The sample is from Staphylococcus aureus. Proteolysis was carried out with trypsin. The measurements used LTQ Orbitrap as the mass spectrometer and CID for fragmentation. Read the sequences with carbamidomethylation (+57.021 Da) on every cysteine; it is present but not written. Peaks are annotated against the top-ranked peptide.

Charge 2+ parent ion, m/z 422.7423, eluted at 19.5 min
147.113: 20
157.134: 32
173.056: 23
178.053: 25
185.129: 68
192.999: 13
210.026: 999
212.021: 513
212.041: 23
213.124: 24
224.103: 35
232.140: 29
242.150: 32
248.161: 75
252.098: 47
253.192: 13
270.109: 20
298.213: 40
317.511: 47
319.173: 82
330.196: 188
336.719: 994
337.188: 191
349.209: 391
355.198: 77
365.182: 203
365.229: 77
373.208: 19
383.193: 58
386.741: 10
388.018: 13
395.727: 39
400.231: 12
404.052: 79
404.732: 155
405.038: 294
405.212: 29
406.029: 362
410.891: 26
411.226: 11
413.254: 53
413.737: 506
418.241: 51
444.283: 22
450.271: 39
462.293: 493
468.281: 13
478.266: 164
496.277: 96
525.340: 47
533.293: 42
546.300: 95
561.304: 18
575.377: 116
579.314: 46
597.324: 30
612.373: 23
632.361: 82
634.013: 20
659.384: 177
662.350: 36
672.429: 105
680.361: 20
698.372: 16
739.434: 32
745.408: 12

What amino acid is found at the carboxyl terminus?
K, lysine.

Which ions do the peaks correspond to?
  147.113 y1 +K
  248.161 y2 +T
  349.209 y3 +T
  462.293 y4 +L
  575.377 y5 +I
  672.429 y6 +P
  336.719 y6(2+)
  365.229 y7(2+) +G
  173.056 b2 +DG
  270.109 b3 +P
  383.193 b4 +I
  496.277 b5 +L
  597.324 b6 +T
  698.372 b7 +T
  444.283 y4-H2O
  252.098 b3-H2O
  365.182 b4-H2O
  478.266 b5-H2O
  579.314 b6-H2O
  680.361 b7-H2O
  355.198 a4
  468.281 a5
  413.737 precursor-H2O(2+)

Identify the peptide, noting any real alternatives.
DGPILTTK 95%

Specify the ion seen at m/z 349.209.
What appears at m/z 349.209 is y3, namely the last 3 residues (TTK), charge 1+.

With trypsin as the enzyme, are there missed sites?
None present.

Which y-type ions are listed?
y1, y2, y3, y4, y5, y6 and y7.